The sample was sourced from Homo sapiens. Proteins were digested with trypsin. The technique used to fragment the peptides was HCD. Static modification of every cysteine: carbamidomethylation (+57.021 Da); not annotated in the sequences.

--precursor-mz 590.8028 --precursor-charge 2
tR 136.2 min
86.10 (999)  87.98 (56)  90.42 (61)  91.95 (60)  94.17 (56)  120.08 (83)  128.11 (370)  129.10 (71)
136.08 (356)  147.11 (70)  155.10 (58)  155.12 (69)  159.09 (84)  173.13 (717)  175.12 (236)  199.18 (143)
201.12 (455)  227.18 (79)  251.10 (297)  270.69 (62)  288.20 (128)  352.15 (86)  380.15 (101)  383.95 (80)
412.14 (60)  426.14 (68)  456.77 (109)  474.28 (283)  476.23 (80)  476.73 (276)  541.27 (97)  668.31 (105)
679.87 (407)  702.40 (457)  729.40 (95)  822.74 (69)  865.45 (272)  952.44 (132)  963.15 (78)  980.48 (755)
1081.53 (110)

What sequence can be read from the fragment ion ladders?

The neutral mass is 1179.591 Da for the 2+ precursor at m/z 590.8028.

The y series is read from the C-terminus and starts from water plus a proton (19.018):
y1 175.12: +156.10 = R
y2 288.20: +113.08 = L/I
y3 474.28: +186.08 = W
y5 702.40: +228.12 = a gap that could be D + L/I, or E + V
y6 865.45: +163.05 = Y
y7 980.48: +115.03 = maybe D
y8 1081.53: +101.05 = T
What remains between the final y ion and the whole peptide (MH+)? 99.07 = V

These steps get as far as VT{115.03}Y{228.12}WLR, leaving the gaps open. Leu and Ile weigh the same, so both are written L.

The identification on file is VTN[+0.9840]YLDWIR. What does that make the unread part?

N[+0.9840] accounts for the 115.03 gap (calc. 115.027).
LD accounts for the 228.12 gap (calc. 228.111).
Calculated mass 1179.592 Da; observed 1179.591 Da.

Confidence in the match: high
Peaks accounted for: 86.10 -> immonium L/I; 980.48 -> y7; 173.13 -> a2; 702.40 -> y5; 201.12 -> b2; 136.08 -> immonium Y; 474.28 -> y3; 865.45 -> y6; 175.12 -> y1; 288.20 -> y2; 1081.53 -> y8; 380.15 -> int. TN[+0.9840]Y; 541.27 -> y8++; 159.09 -> immonium W